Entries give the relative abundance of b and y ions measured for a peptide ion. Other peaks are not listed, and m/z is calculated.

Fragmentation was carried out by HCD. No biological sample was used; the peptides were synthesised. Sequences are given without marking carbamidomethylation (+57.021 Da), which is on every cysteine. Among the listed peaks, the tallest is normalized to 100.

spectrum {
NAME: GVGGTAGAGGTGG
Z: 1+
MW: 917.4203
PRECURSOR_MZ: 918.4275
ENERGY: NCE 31
Peak|m/e|Relative [%]|ion
1|291.130|37|y4
2|419.188|39|y6
3|443.225|39|b6
4|476.210|100|y7
5|547.247|67|y8
6|648.295|63|y9
7|685.326|37|b10
8|705.316|53|y10
9|786.374|51|b11
}

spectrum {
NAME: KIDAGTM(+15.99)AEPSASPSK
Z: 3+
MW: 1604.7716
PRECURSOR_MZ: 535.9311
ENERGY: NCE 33
Peak|m/e|Relative [%]|ion
1|147.113|2|y1
2|234.145|2|y2
3|331.198|22|y3
4|337.179|31|y7^2
5|357.213|2|b3
6|367.181|11|b7^2
7|402.700|4|b8^2
8|418.230|7|y4
9|428.250|2|b4
10|485.272|2|b5
11|489.267|5|y5
12|576.299|12|y6
13|586.320|9|b6
14|673.352|100|y7
15|733.355|17|b7
16|802.394|3|y8
17|804.392|20|b8
18|873.431|4|y9
19|933.435|6|b9
}

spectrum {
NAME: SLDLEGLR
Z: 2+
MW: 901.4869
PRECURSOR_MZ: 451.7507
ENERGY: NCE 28
Peak|m/e|Relative [%]|ion
1|175.119|3|y1
2|201.123|25|b2
3|316.150|16|b3
4|345.224|14|y3
5|408.235|1|y7^2
6|474.267|19|y4
7|587.351|23|y5
8|702.378|100|y6
9|815.462|1|y7
}

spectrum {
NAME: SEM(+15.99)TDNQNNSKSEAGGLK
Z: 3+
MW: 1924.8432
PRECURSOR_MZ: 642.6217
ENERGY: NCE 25
Peak|m/e|Relative [%]|ion
1|147.113|4|y1
2|217.082|38|b2
3|364.117|13|b3
4|374.240|5|y4
5|445.277|9|y5
6|465.165|4|b4
7|495.764|15|y10^2
8|552.786|8|y11^2
9|574.320|8|y6
10|580.192|3|b5
11|616.815|5|y12^2
12|661.352|38|y7
13|673.837|17|y13^2
14|731.350|21|y14^2
15|781.874|61|y15^2
16|822.293|4|b7
17|855.392|100|y16^2
18|919.913|3|y17^2
19|936.336|3|b8
20|990.521|10|y10
21|1104.564|6|y11
}

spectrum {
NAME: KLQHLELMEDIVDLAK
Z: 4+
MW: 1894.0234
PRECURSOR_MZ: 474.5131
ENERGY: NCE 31
Peak|m/e|Relative [%]|ion
1|147.113|18|y1
2|218.150|24|y2
3|242.186|2|b2
4|273.168|10|y5^2
5|310.698|2|b5^2
6|329.710|2|y6^2
7|331.234|23|y3
8|370.245|3|b3
9|375.219|14|b6^2
10|431.761|46|b7^2
11|446.261|71|y4
12|497.281|31|b8^2
13|507.304|7|b4
14|545.329|85|y5
15|561.802|22|b9^2
16|619.316|100|b10^2
17|658.413|8|y6
18|675.858|4|b11^2
19|749.430|17|b6
20|773.440|6|y7
21|862.515|20|b7
22|993.555|5|b8
23|1237.625|10|b10
}

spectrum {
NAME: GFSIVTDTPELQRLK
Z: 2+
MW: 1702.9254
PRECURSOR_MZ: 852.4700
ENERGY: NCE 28
Peak|m/e|Relative [%]|ion
1|205.097|11|b2
2|292.129|42|b3
3|405.213|32|b4
4|416.298|5|y3
5|504.282|16|b5
6|544.357|11|y4
7|600.833|21|y10^2
8|605.329|5|b6
9|650.367|32|y11^2
10|657.441|11|y5
11|706.909|11|y12^2
12|720.356|5|b7
13|750.425|26|y13^2
14|821.404|16|b8
15|883.536|84|y7
16|984.584|68|y8
17|1099.611|42|y9
18|1200.658|100|y10
19|1299.727|58|y11
}

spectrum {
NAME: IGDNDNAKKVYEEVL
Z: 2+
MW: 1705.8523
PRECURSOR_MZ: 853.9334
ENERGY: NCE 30
Peak|m/e|Relative [%]|ion
1|132.102|12|y1
2|171.113|9|b2
3|231.170|27|y2
4|286.140|14|b3
5|360.213|5|y3
6|400.183|9|b4
7|478.743|4|b9^2
8|515.210|23|b5
9|528.278|10|b10^2
10|609.809|11|b11^2
11|629.253|6|b6
12|652.319|4|y5
13|674.331|31|b12^2
14|700.290|12|b7
15|711.367|14|y12^2
16|738.852|97|b13^2
17|768.881|7|y13^2
18|788.386|100|b14^2
19|797.391|32|y14^2
20|828.385|14|b8
21|879.482|12|y7
22|956.480|16|b9
23|1007.577|6|y8
24|1055.548|29|b10
25|1078.614|4|y9
26|1218.611|17|b11
27|1347.654|12|b12
28|1476.697|11|b13
}